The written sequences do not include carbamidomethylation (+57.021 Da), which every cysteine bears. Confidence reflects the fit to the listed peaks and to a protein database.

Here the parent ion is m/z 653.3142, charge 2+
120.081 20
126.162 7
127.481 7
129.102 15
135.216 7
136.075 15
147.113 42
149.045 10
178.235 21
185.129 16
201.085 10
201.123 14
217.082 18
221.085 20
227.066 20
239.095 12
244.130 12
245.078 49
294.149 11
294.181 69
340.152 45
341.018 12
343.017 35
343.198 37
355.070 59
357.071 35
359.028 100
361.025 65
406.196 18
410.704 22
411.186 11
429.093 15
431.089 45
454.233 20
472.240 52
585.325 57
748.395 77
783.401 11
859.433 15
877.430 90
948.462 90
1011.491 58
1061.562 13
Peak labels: 877.430 [y7]; 948.462 [y8]; 748.395 [y6]; 585.325 [y5]; 472.240 [y4]; 245.078 [b2]; 340.152 [b3-H2O]; 147.113 [y1]; 343.198 [y3]; 227.066 [b2-H2O]; 454.233 [y4-H2O]; 217.082 [a2]; 406.196 [internal EYL]; 185.129 [internal LA]; 136.075 [immonium Y]; 129.102 [y1-H2O]; 1061.562 [y9]; 244.130 [y2]; 411.186 [b4-H2O]; 201.085 [internal AE]
Shortlist:
1. EDLAEYLEVN[Ammonia-loss]K, medium, 75%

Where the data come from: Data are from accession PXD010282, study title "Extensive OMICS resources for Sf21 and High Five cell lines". The study covers Spodoptera frugiperda and Trichoplusia ni. Recorded for this sample: strain: High Five; material: cells; extract: tryptic peptides, high pH reversed-phase prefractionated; method: MaxQuant Andromeda peak list, HCD FTMS. Digestion protease: trypsin. Peaks come from MaxQuant's processed lists, in which most multiply charged fragments are given as 1+.